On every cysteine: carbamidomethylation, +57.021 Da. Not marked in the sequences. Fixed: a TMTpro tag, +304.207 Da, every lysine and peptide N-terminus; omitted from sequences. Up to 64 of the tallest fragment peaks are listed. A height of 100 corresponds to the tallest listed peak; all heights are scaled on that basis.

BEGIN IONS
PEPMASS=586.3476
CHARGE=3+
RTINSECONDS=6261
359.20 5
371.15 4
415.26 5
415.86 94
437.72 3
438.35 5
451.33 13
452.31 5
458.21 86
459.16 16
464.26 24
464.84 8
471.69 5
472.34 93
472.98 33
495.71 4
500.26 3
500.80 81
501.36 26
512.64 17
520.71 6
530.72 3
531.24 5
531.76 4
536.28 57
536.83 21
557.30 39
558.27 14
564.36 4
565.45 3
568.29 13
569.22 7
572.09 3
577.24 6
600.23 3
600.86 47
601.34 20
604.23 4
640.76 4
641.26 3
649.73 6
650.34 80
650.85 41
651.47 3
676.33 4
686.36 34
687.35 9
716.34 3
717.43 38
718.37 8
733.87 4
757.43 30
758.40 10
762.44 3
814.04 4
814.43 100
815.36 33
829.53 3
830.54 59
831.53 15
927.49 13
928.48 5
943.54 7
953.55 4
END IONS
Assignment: LDALILGAEVPWR
Confidence in the match: 0.99
Modified residues: only the fixed ones | Precursor error: +0.1 ppm | Bond coverage: 7 of 12
Peak identities:
| m/z | ion |
|---|---|
| 458.21 | y3 |
| 557.30 | y4 |
| 686.36 | y5 |
| 757.43 | y6 |
| 814.43 | y7 |
| 927.49 | y8 |
| 464.26 | y8²⁺ |
| 717.43 | b4 |
| 830.54 | b5 |
| 943.54 | b6 |
| 472.34 | b6²⁺ |
| 500.80 | b7²⁺ |
| 536.28 | b8²⁺ |
| 600.86 | b9²⁺ |
| 650.34 | b10²⁺ |
| 568.29 | y10-H2O²⁺ |
| 459.16 | y3 iso1 |
| 558.27 | y4 iso1 |
| 687.35 | y5 iso1 |
| 718.37 | b4 iso1 |
| 758.40 | y6 iso1 |
| 815.36 | y7 iso1 |
| 831.53 | b5 iso1 |
| 928.48 | y8 iso1 |

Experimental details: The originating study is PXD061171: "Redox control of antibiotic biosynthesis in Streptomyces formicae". The sample derives from Streptomyces formicae. The sample: material: whole-cell biomass; medium: SFM agar; time: 5 days growth. Cleavage enzyme: trypsin. Fragmentation by CID; spectra measured on Orbitrap Eclipse. Low-resolution MS/MS; allow 0.5 m/z on fragment masses.